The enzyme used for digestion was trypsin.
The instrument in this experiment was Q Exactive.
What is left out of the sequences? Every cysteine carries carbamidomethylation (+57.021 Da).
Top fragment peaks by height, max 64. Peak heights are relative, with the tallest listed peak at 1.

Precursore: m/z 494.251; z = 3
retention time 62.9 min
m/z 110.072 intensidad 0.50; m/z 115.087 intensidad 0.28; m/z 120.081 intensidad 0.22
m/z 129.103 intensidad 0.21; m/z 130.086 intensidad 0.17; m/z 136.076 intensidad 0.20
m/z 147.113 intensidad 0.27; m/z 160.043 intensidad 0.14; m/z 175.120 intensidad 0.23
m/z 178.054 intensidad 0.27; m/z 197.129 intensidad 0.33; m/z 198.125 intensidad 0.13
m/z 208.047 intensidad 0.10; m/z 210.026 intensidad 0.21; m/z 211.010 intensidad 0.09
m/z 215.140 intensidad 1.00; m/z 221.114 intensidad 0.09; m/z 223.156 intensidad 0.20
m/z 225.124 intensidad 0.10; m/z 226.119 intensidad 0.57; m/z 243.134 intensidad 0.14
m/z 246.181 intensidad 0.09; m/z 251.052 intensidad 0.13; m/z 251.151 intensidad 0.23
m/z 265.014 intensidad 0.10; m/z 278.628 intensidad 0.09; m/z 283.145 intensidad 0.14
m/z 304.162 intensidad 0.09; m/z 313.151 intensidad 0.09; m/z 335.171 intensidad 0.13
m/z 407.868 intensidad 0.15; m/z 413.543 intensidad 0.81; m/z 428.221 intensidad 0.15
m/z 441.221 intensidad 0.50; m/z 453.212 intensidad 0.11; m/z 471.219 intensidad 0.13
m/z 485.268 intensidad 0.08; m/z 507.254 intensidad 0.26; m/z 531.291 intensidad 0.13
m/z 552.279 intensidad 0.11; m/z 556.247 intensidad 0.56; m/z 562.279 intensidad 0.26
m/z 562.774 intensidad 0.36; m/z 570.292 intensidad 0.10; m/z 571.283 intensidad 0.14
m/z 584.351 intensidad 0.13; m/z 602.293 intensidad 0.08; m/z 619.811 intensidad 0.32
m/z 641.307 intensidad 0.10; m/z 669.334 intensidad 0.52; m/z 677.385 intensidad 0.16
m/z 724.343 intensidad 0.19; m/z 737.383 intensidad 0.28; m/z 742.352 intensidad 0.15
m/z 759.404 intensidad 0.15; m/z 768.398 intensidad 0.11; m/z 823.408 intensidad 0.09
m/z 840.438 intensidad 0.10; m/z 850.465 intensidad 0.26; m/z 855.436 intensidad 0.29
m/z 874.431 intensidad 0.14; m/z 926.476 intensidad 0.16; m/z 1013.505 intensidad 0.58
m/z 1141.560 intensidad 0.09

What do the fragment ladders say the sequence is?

From precursor m/z 494.251 and charge 3+, the neutral mass comes to 1479.731 Da.

y ladder, read from the C-terminal end, beginning with water plus a proton (19.018):
y1 175.120: +156.102 = R
y2 304.162: +129.042 = E
y3 441.221: +137.059 = H
y4 556.247: +115.026 = D
y5 669.334: +113.087 = L/I
y6 768.398: +99.064 = V
y7 855.436: +87.038 = S
y8 926.476: +71.040 = A
y9 1013.505: +87.029 = S
y10 1141.560: +128.055 = Q
From: last y ion; to: whole peptide (MH+); difference: 339.18 = an unassigned stretch

What the steps support is <gap 339.18>QSASVLDHER; they leave the rest open. Mass does not tell L from I, so L stands for either.

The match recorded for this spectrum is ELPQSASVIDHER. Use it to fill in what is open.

339.18 = ELP (calculated 339.179)
Whole peptide: calculated 1479.732 Da, measured 1479.731.

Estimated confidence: 99%
Assignments: 175.12 -> y1 +R; 304.16 -> y2 +E; 441.22 -> y3 +H; 221.11 -> y3^2+; 556.25 -> y4 +D; 278.63 -> y4^2+; 669.33 -> y5 +I; 335.17 -> y5^2+; 768.40 -> y6 +V; 855.44 -> y7 +S; 428.22 -> y7^2+; 926.48 -> y8 +A; 1013.51 -> y9 +S; 507.25 -> y9^2+; 1141.56 -> y10 +Q; 571.28 -> y10^2+; 619.81 -> y11^2+ +P; 413.54 -> y11^3+; 243.13 -> b2 +EL; 562.28 -> y10-H2O^2+; 562.77 -> y10-NH3^2+; 225.12 -> b2-H2O; 215.14 -> a2; 198.13 -> int PQ-CO; 226.12 -> int PQ; 313.15 -> int PQS; 471.22 -> int PQSAS; 570.29 -> int PQSASV; 110.07 -> imm(H)